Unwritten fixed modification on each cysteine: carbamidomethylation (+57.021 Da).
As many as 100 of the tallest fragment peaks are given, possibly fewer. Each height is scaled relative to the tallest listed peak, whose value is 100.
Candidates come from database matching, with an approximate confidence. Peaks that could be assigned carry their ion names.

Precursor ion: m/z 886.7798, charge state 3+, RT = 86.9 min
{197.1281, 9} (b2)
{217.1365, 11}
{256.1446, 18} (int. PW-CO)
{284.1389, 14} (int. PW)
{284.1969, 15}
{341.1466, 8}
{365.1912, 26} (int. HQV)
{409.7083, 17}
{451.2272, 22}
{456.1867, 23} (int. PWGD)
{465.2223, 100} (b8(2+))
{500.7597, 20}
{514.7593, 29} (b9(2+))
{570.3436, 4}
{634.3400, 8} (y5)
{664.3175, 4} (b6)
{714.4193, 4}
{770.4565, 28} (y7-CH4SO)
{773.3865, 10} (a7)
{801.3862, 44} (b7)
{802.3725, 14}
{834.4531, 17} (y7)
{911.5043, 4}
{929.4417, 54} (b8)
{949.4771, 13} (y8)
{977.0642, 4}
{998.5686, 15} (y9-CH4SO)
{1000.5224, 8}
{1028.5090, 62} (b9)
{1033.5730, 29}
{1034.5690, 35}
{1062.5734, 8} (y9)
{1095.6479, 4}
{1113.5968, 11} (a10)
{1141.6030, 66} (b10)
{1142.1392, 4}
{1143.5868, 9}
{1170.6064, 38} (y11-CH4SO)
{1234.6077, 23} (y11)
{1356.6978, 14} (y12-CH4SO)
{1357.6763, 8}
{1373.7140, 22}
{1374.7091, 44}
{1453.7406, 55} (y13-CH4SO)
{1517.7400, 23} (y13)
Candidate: [+26.0157]-LGLCHGHQVIPWGDLDSLAM[+15.9949]LQR, probability 0.90
Monoisotopic mass: 2657.3206 Da | Precursor error: -1.2 ppm | Bond coverage: 11 of 22 | Species: Arabidopsis thaliana

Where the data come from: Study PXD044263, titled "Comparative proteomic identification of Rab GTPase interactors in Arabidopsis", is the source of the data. The sample is from Arabidopsis thaliana. Recorded for this sample: strain: Col-0; material: roots; treatment: naphthyl acetic acid; dose: 5 µM; time: 3 days after treatment (17 days growth); medium: 0.3x Murashige and Skoog, 1% sucrose, liquid; extract: anti-GFP co-immunoprecipitation of crosslinked microsomes. Peptides were generated by digestion with trypsin. The instrument used was Q Exactive.